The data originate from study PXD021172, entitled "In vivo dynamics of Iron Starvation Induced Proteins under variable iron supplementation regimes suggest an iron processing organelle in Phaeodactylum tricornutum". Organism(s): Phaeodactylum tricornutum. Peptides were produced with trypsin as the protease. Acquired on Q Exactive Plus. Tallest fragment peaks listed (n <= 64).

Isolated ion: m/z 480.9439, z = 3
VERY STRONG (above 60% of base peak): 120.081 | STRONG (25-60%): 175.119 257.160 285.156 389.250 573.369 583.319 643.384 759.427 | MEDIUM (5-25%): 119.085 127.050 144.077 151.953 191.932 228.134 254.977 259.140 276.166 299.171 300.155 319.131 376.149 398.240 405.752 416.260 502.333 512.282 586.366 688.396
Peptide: [+57.0215]-NILNAVADALLTR - 0.75 / none of these - 0.25
Peak assignments: {"a1": 144.077, "y1": 175.119, "int. LN": 228.134, "a2": 257.160, "y2-17": 259.140, "y2": 276.166, "b2": 285.156, "int. LNA": 299.171, "int. DAL": 300.155, "y3": 389.250, "b3": 398.240, "y4": 502.333, "b4": 512.282, "y5": 573.369, "b5": 583.319, "y6": 688.396}